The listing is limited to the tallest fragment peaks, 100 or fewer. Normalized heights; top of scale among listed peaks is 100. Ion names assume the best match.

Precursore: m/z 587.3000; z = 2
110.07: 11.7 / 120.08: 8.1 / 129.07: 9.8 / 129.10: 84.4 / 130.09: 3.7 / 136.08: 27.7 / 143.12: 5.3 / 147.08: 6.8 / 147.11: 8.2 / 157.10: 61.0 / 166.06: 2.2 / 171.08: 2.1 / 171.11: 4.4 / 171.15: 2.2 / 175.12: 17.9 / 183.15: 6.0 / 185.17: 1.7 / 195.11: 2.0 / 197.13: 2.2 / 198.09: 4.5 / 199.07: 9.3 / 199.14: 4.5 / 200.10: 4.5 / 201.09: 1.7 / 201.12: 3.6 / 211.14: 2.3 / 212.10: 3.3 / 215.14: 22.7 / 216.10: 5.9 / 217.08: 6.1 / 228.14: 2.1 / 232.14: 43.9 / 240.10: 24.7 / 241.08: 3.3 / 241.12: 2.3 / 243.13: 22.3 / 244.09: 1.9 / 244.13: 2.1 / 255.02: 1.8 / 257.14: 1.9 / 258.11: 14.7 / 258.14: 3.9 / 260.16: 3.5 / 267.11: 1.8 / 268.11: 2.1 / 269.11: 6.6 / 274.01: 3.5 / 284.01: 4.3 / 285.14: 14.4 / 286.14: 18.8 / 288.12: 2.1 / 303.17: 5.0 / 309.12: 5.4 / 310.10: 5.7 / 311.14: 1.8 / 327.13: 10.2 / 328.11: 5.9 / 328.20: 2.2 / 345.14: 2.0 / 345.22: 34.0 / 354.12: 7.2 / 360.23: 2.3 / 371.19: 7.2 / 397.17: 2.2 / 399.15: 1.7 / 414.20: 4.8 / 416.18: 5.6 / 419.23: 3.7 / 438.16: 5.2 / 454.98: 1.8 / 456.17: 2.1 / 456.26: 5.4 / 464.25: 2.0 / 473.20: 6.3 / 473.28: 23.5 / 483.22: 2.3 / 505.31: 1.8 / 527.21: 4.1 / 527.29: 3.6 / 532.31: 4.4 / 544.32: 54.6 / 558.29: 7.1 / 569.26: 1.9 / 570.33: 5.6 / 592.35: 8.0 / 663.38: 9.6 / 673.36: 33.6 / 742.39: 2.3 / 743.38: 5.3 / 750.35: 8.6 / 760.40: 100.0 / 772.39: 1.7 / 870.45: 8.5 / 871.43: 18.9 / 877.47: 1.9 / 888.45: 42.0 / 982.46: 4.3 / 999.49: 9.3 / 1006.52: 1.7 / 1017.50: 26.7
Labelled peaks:
m/z 175.12: y(1) +R
m/z 232.14: y(2) +G
m/z 345.22: y(3) +L
m/z 473.28: y(4) +Q
m/z 544.32: y(5) +A
m/z 673.36: y(6) +E
m/z 760.40: y(7) +S
m/z 888.45: y(8) +Q
m/z 1017.50: y(9) +E
m/z 157.10: b(1) +(+43.01)-L
m/z 286.14: b(2) +E
m/z 414.20: b(3) +Q
m/z 328.20: y(3)-NH3
m/z 456.26: y(4)-NH3
m/z 527.29: y(5)-NH3
m/z 870.45: y(8)-H2O
m/z 871.43: y(8)-NH3
m/z 397.17: b(3)-NH3
m/z 483.22: b(4)-H2O
m/z 129.10: a(1)
m/z 258.14: a(2)
m/z 143.12: internal LG-CO
m/z 171.11: internal LG
m/z 198.09: internal QS-H2O
m/z 199.07: internal SE-H2O
m/z 200.10: internal AQ
m/z 201.09: internal EA
m/z 216.10: internal QS
m/z 217.08: internal SE
m/z 240.10: internal EQ-H2O
m/z 258.11: internal EQ
m/z 288.12: internal SEA
m/z 327.13: internal EQS-H2O
m/z 345.14: internal EQS
m/z 416.18: internal QSEA
Best candidate: (+43.01)-LEQSEAQLGR
Confidence: high, 99%
Calculated mass: 1172.5786 Da
Explained intensity: 67%
Cleavages seen: 9 of 9
From protein: COP9 signalosome complex subunit 5 (COPS5, Q92905)
Residues: 273-282
Observed mass: 1172.585 Da
Order not shown by the fragments: none

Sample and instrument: This sample is of Homo sapiens origin. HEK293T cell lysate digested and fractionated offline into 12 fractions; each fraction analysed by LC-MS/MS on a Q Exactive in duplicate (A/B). The sample: strain: HEK293T; material: cells; method: Q Exactive, data-dependent MS/MS. The peptides come from proteins digested with trypsin. Frag. method: HCD.